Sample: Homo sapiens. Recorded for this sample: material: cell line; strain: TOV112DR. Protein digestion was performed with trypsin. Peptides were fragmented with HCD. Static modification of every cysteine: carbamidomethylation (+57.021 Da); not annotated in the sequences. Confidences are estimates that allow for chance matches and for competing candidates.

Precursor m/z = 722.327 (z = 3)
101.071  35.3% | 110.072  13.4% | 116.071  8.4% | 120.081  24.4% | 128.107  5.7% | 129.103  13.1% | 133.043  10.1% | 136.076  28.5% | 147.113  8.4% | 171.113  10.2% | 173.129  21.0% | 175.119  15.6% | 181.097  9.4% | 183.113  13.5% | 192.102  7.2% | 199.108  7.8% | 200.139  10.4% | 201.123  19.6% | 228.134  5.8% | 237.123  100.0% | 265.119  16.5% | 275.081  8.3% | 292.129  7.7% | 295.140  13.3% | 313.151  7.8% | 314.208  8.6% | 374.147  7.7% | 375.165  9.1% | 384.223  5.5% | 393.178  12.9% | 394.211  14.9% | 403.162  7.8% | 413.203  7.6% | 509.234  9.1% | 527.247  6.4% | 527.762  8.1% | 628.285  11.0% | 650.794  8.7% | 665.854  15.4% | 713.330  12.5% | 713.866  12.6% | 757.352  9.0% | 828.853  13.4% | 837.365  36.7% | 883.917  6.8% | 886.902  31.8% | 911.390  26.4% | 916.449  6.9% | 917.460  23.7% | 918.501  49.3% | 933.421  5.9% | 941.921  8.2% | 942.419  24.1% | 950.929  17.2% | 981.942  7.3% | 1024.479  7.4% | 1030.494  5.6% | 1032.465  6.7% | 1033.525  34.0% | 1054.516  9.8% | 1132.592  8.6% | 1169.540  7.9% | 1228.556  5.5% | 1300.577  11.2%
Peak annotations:
175.119: y1
917.460: y7
1054.516: y8
527.762: y8++
1169.540: y9
1300.577: y10
650.794: y10++
757.352: y12++
837.365: y13++
886.902: y14++
950.929: y15++
1032.465: y16++
265.119: b2
393.178: b3
828.853: y13-NH3++
941.921: y15-H2O++
942.419: y15-NH3++
375.165: b3-H2O
237.123: a2
200.139: int. QV-CO
228.134: int. QV
275.081: int. CN
292.129: int. YQ
374.147: int. VCN
101.071: imm(Q)
110.072: imm(H)
133.043: imm(C(cam))
136.076: imm(Y)
Candidates, best first:
1. TYQVCNVMDHSQNNWLR [99%]
Calculated monoisotopic mass: 2163.9578 Da; Matched intensity: 53%; Protein: Ephrin type-A receptor 3 (EPHA3, P29320); Taxon: Homo sapiens